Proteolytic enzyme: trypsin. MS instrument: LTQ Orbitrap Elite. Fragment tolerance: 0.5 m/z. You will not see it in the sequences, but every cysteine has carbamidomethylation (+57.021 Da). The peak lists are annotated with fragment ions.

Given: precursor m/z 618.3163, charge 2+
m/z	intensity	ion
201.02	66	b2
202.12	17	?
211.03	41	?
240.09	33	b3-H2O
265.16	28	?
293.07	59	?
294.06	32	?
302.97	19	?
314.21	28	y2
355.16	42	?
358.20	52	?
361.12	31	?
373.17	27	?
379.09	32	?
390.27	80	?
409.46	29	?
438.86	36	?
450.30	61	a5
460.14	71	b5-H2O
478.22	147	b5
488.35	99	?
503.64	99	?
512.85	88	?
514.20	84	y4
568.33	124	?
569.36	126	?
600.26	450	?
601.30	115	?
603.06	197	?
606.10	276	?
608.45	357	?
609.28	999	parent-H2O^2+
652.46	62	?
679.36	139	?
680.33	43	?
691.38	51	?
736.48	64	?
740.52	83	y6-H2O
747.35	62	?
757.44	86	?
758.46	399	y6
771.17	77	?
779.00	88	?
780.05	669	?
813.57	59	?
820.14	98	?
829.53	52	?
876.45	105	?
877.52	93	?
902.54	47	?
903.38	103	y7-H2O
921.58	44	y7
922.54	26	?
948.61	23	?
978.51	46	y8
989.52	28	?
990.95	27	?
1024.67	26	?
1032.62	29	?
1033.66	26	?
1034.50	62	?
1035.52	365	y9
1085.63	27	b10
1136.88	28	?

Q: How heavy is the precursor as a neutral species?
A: M = (m/z − 1.00728) × 2 = 1234.618 Da.

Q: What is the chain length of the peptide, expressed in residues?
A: 11 residues.

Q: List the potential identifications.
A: VTGGYPFEAYK(+4.03) [99%]